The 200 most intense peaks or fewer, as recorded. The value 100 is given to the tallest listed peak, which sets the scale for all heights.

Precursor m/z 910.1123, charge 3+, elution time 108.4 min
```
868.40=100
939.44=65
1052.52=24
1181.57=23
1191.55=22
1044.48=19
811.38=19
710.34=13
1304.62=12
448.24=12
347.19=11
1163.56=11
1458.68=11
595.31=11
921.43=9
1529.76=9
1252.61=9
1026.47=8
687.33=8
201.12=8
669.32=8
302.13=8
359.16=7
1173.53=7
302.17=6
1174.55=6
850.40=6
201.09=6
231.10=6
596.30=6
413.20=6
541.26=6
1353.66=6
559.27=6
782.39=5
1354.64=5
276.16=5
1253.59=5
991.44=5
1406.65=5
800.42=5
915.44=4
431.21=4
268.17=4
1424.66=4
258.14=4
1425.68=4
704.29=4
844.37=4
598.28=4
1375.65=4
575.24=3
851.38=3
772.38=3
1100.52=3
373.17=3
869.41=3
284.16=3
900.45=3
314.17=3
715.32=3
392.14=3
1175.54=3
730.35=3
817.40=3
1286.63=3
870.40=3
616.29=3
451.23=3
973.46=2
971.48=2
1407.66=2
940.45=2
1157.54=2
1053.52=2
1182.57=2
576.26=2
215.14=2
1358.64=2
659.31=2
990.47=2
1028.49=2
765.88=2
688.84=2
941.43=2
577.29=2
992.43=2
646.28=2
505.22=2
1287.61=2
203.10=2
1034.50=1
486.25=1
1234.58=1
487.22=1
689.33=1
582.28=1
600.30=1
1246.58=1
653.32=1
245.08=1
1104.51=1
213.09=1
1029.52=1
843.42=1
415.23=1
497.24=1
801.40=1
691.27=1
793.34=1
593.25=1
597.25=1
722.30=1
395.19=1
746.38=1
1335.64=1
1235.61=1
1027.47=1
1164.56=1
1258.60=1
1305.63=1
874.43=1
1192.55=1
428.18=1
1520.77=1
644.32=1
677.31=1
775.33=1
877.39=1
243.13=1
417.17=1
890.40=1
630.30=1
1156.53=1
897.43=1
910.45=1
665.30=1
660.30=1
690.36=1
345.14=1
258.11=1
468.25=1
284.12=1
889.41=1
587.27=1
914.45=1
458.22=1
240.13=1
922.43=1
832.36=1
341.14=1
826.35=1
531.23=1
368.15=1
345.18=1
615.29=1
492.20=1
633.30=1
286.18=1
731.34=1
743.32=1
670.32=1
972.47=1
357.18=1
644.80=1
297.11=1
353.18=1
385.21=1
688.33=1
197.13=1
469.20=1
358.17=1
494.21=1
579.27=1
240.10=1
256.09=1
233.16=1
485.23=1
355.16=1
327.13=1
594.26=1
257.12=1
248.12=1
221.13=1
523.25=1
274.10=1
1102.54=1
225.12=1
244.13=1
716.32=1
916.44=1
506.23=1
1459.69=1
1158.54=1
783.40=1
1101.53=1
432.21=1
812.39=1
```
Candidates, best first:
1. SITEQGALDEFLATAELAGTDFTAEK, near certain
Modifications: none
Calculated monoisotopic mass: 2727.3127 Da
Mass error: +0.9 ppm
Matched intensity: 72%
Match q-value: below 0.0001
Species: Sordaria macrospora
Interpreted peaks:
197.13: internal IT-H2O
201.09: internal AE
201.12: b2
203.10: internal TE-CO
213.09: internal TE-H2O
215.14: internal IT
231.10: internal TE
243.13: internal EL
244.13: internal ATA
245.08: internal DE
256.09: internal GTD-H2O
257.12: internal QGA
258.14: y2-H2O
268.17: internal LAT-H2O
274.10: internal GTD
276.16: y2
284.12: internal TAE-H2O
284.16: b3-H2O
286.18: internal LAT
302.13: internal TAE
302.17: b3
314.17: internal AEL
341.14: internal TEQ-H2O
347.19: y3
357.18: internal GALD
359.16: internal TEQ
373.17: internal ATAE
385.21: internal AELA
392.14: internal DEF
413.20: b4-H2O
431.21: b4
448.24: y4
541.26: b5-H2O
559.27: b5
582.28: y11-H2O²⁺
595.31: y5
598.28: b6-H2O
616.29: b6
669.32: b7-H2O
670.32: b7-H2O 13C
687.33: b7
688.33: b7 13C
710.34: y6
800.42: b8
811.38: y7
812.39: y7 13C
850.40: y8-H2O
851.38: y8-NH3
868.40: y8
869.41: y8 13C
897.43: b9-H2O
915.44: b9
916.44: b9 13C
921.43: y9-H2O
922.43: y9-H2O 13C
939.44: y9
940.45: y9 13C
1026.47: b10-H2O
1027.47: b10-H2O 13C
1044.48: b10
1052.52: y10
1053.52: y10 13C
1163.56: y11-H2O
1164.56: y11-H2O 13C
1173.53: b11-H2O
1181.57: y11
1182.57: y11 13C
1191.55: b11
1192.55: b11 13C
1252.61: y12
1286.63: b12-H2O
1287.61: b12-NH3
1335.64: y13-H2O
1353.66: y13
1358.64: b13-NH3
1529.76: b15-H2O

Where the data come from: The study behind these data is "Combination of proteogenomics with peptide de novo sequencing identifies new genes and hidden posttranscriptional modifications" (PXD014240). Origin (species): Sordaria macrospora. Sample conditions: strain: R19027 (wild type); genotype: wild type; genome: PRJNA391581; material: mycelium; time: 7 days; medium: BMM liquid medium; method: trypsin digestion, pH 8. Proteolytic enzyme: trypsin.